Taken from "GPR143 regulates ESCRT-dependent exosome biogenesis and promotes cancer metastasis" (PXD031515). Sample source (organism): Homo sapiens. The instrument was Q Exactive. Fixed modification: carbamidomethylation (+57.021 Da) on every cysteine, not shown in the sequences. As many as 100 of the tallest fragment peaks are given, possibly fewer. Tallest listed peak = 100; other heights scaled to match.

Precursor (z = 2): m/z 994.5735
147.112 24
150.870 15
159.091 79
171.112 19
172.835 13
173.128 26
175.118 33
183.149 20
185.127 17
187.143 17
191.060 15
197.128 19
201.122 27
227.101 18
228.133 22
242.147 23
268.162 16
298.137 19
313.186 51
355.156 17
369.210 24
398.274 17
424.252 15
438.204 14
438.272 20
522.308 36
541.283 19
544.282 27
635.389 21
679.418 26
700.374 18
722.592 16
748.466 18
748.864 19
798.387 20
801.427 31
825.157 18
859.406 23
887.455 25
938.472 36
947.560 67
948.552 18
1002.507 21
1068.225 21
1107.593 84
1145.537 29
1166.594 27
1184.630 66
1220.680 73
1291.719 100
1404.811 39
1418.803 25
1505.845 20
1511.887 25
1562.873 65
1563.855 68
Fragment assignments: 175.118 y1; 228.133 internal-GLG; 242.147 internal-ALG; 313.186 b4; 522.308 y4; 635.389 y5; 679.418 b8-H2O; 748.466 y6; 947.560 y9; 948.552 y9 M+1; 1107.593 y10; 1220.680 y11; 1291.719 y12; 1404.811 y13; 1505.845 y14; 1562.873 y15; 1563.855 y15 M+1
Proposed peptide: AALGLGTLALCGAALLYLAR
P(correct): 99%
PTMs: only the fixed ones
Error: +1.8 ppm
Explained intensity: 45%
Bond coverage: 12 of 19
Source protein: Beta-1,3-galactosyltransferase 6 (B3GALT6, Q96L58)
Position in protein: 12-31
Protein's organism: Homo sapiens
Measured neutral mass: 1987.132 Da
Residues the ladder does not order: A1-G4, G12-A14, Y17-A19